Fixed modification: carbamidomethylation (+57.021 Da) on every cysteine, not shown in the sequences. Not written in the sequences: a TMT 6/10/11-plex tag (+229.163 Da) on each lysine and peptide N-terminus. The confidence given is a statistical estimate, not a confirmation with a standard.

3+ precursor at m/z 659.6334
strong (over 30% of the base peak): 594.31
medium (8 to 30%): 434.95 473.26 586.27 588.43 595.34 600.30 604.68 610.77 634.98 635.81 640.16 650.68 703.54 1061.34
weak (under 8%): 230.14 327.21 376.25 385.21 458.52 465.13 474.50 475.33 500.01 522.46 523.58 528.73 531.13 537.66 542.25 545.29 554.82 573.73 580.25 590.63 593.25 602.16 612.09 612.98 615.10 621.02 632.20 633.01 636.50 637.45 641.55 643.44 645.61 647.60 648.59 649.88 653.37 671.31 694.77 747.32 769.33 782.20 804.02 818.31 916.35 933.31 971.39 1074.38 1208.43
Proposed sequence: GEDATDDQFES[+79.9663]PK, 99%
Mods: phosphorylation on S11
Formula: C75[13C]8H128N17[15N]2O34P
Error: -1.7 ppm
Protein: Sickle tail protein homolog (KIAA1217, Q5T5P2)
Residues: 1558-1570
Taxon: Homo sapiens
Neutral mass: 1975.878 Da
Peaks accounted for:
y1	376.25
y2	473.26
y3-98	542.25
y7^2	580.25
b4	602.16
b9^2	604.68
y3	640.16
y4-98	671.31
b11-98^2	703.54
y4	769.33
y5	916.35
b7	933.31
b8	1061.34
b9	1208.43

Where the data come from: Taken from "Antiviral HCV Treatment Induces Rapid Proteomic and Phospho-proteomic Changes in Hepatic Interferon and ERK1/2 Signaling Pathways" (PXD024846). Biological source: Homo sapiens. The sample: material: liver biopsy; clinical group: chronic hepatitis C virus infection; treatment: before and after direct-acting antiviral therapy mixed in TMT plex. The data come from Orbitrap Fusion. Fragments were measured at unit resolution, so match them within 0.5 m/z.